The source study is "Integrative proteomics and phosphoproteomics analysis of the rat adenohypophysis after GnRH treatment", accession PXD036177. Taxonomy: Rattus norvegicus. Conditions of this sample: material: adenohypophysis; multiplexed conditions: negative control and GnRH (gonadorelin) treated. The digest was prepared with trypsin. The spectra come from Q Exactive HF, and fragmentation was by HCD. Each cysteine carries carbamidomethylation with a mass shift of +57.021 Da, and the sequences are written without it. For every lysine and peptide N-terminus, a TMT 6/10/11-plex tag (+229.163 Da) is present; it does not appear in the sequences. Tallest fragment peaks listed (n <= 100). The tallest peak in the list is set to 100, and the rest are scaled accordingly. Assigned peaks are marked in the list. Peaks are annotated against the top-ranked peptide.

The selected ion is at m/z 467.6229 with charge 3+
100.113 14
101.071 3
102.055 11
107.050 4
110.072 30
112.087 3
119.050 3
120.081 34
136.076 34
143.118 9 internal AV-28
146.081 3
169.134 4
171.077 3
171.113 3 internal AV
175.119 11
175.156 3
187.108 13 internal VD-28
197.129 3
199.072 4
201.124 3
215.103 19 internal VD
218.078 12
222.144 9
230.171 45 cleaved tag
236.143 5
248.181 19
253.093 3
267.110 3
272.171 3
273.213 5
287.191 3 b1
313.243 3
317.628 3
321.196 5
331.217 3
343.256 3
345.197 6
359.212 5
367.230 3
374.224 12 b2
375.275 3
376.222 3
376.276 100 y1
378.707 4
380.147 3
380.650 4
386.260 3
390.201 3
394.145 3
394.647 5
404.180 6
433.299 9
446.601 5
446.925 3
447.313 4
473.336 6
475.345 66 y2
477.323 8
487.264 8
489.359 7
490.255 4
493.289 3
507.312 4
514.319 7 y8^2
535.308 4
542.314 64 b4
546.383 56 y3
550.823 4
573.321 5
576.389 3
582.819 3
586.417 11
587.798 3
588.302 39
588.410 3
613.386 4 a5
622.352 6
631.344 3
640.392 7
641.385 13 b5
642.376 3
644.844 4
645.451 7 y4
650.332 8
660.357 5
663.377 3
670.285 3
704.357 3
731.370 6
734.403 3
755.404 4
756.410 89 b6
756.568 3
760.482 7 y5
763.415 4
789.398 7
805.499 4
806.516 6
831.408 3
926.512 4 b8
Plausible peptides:
  GSPAVDVAVK | 99%
Modifications: only the fixed ones
Molecular formula: C57[13C]8H111N13[15N]2O18
Calculated monoisotopic mass: 1399.8441 Da
Error: +2.0 ppm
Share of listed intensity explained: 50%
Cleavages seen: 8 of 9
Order taken from the database: P3-A4